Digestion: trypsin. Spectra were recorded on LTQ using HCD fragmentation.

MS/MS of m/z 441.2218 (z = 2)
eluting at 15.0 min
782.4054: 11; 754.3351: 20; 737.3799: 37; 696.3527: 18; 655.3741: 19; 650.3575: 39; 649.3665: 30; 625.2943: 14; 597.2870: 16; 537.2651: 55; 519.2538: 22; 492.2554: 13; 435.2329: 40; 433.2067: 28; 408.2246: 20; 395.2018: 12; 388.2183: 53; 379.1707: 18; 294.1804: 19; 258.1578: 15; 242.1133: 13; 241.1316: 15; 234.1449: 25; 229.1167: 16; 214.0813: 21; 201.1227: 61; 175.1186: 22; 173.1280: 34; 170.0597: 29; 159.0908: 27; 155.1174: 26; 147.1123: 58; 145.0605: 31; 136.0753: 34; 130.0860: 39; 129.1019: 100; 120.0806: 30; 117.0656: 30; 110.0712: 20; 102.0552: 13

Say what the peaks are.
129.1019 y1-H2O | 147.1123 y1 | 537.2651 y4 | 130.0860 y1-NH3 | 737.3799 y6 | 145.0605 b2 | 120.0806 imm F | 117.0656 a2 | 519.2538 y4-H2O | 214.0813 b3-H2O | 408.2246 y3 | 294.1804 y2 | 102.0552 imm E

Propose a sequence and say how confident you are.
GSSLENFK, probability 99%